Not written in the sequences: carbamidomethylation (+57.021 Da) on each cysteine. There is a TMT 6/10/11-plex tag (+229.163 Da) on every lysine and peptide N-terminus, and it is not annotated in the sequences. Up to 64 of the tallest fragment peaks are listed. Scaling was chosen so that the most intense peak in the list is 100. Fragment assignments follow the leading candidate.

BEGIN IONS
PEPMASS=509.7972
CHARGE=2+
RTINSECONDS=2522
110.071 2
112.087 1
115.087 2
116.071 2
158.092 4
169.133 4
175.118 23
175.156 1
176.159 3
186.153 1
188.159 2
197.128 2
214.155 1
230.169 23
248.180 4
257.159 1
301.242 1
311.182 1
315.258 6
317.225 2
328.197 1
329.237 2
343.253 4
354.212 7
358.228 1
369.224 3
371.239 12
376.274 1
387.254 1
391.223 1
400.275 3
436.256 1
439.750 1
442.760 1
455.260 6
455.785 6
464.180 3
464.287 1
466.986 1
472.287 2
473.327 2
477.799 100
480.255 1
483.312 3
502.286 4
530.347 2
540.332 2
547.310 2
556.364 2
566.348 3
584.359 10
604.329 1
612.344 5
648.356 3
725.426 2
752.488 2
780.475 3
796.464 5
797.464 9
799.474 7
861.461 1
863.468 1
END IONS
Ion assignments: 112.087 (imm(R-17)); 158.092 (y(1)-17); 175.118 (y(1)); 230.169 (cleaved tag); 257.159 (y(2)-17); 315.258 (a(1)); 343.253 (b(1)); 354.212 (y(3)-17); 371.239 (y(3)); 400.275 (b(2)); 455.260 (y(4)-17); 472.287 (y(4)); 477.799 (precursor-64^2+); 483.312 (b(3)-64); 547.310 (b(3)); 584.359 (b(4)-64); 612.344 (y(6)-64); 648.356 (b(4)); 780.475 (b(6)-64)
Suggested sequence: LGM(ox)TPVR, 98%
Mods: oxidation on M3
Molecular formula: C41[13C]4H80N11[15N]O12S
Precursor error: -4.5 ppm
Share of listed intensity explained: 69%
Cleavages seen: 5 of 6
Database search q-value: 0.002
Protein: Structural maintenance of chromosomes flexible hinge domain-containing protein 1 (Smchd1, Q6P5D8)
Location: 1960-1966
Organism: Mus musculus
Observed mass: 1017.580 Da
Order taken from the database: P5-V6

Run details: The analysed material came from Mus musculus. Experimental condition: material: CD4+ T cell blasts; extract: streptavidin affinity purification; mixed: p110δ-AviTag vs control pull-down, unstimulated vs TCR-stimulated. Protease for the digest: trypsin. Spectra were acquired by HCD fragmentation; the instrument was Q Exactive Plus.